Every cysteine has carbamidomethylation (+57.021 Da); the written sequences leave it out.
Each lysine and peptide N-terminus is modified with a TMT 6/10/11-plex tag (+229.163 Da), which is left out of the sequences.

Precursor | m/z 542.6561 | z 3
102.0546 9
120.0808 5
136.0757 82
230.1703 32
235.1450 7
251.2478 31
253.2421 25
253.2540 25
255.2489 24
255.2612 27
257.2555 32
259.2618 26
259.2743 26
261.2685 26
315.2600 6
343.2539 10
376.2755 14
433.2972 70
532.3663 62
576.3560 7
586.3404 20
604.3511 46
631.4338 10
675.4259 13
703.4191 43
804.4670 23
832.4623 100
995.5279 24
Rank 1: LSSSVEYVVGK
Estimated confidence: 99%
Lower-ranked matches: none found
Modified residues: only the fixed ones
Theoretical neutral mass: 1624.9442 Da
Mass error: +1.4 ppm
Share of listed intensity explained: 69%
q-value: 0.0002
Residues whose order the peaks leave open: none
Annotated peaks:
mz,ion
832.4623,b6
136.0757,Imm-Y
433.2972,y2
532.3663,y3
604.3511,b4
703.4191,b5
230.1703,intact tag
995.5279,b7
804.4670,a6
586.3404,b4-H2O
376.2755,y1
675.4259,a5
343.2539,b1
631.4338,y4
102.0546,Imm-E
576.3560,a4
315.2600,a1

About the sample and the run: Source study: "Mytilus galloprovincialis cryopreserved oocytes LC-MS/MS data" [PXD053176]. The sample was prepared from Mytilus galloprovincialis. The peptides result from digestion with trypsin. Analysis was carried out on LTQ Orbitrap Elite.